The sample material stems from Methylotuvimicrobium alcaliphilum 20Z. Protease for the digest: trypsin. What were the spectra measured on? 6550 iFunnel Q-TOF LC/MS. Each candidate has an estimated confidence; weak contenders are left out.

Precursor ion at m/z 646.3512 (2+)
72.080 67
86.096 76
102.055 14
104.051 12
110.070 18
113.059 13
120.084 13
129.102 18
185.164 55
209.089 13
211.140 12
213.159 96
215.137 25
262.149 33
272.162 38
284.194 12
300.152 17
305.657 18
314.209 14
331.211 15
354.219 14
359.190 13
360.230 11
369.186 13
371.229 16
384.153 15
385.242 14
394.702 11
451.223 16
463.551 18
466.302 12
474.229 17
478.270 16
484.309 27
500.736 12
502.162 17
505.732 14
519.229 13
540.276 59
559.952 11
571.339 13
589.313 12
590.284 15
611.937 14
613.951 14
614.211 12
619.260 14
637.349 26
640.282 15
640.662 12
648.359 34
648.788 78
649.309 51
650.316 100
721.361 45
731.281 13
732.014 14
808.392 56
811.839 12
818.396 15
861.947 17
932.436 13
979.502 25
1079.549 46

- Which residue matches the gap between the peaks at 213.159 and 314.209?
  The residue matching the gap of 101.050 is threonine (T), residue mass 101.048.

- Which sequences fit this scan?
  VITGISGGEFGVR
How sure: near certain, 99%

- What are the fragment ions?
  72.080: Imm-V, 86.096: Imm-L/I, 102.055: Imm-E, 185.164: a2+, 213.159: b2+, 215.137: internal IT, 272.162: internal ITG, 314.209: b3+, 331.211: y3+, 359.190: internal TGIS, 371.229: b4+, 385.242: internal ITGI, 466.302: b5-H2O+, 478.270: y4+, 484.309: b5+, 540.276: y11++, 571.339: b6+, 589.313: y5-H2O+, 590.284: y5-NH3+, 637.349: precursor-H2O++, 721.361: y7+, 808.392: y8+, 1079.549: y11+

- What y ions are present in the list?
  y3, y4, y7, y8 and y11.

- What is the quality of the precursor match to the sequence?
  The calculated m/z comes out at 646.3539, for an error of -4.1 ppm.

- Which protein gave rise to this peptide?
  Dehydrogenase xoxF (xoxF, G4SV61), residues 189 to 201.

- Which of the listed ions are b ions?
  b2, b3, b4, b5 and b6.